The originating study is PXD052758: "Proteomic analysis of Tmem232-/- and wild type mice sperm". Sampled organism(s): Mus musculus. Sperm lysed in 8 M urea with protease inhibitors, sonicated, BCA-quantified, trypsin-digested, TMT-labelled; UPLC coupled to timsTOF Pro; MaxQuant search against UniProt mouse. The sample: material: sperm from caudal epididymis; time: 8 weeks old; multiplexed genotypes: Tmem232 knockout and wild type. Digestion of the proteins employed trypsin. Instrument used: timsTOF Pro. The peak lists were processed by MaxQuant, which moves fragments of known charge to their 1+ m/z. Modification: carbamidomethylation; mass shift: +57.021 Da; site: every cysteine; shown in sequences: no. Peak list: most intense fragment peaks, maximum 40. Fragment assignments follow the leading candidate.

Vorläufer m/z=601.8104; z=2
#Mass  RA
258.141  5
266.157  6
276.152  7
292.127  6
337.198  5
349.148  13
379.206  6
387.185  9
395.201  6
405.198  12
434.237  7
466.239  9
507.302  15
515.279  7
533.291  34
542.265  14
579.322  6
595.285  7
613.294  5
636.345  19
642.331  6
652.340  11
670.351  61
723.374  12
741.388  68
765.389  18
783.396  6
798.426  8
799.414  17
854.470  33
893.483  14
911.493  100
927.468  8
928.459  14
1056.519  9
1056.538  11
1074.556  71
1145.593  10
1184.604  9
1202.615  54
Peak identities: 276.152 y2 +EK, 405.198 y3 +E, 533.291 y4 +K, 670.351 y5 +H, 741.388 y6 +A, 854.470 y7 +L, 911.493 y8 +G, 1074.556 y9 +Y, 1145.593 y10 +A, 292.127 b3 +GAY, 349.148 b4 +G, 798.426 b8, 927.468 b9 +E, 1056.519 b10 +E, 258.141 y2-H2O, 387.185 y3-H2O, 515.279 y4-H2O, 652.340 y5-H2O, 723.374 y6-H2O, 893.483 y8-H2O, 1056.538 y9-H2O, 1202.615 prec, 337.198 int. AHK, 379.206 int. GLAH, 395.201 int. HKE, 466.239 int. AHKE
Possible peptides:
1. GAYGLAHKEEK (confident)
Elemental formula: C53H83N15O17; Calculated mass: 1201.6091 Da; Precursor error: -2.4 ppm; Cleavages seen: 10 of 10; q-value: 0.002; Protein's organism: Mus musculus; Precursor neutral mass: 1201.606 Da; Cleavage: one end was not made by the enzyme; Order taken from the database: none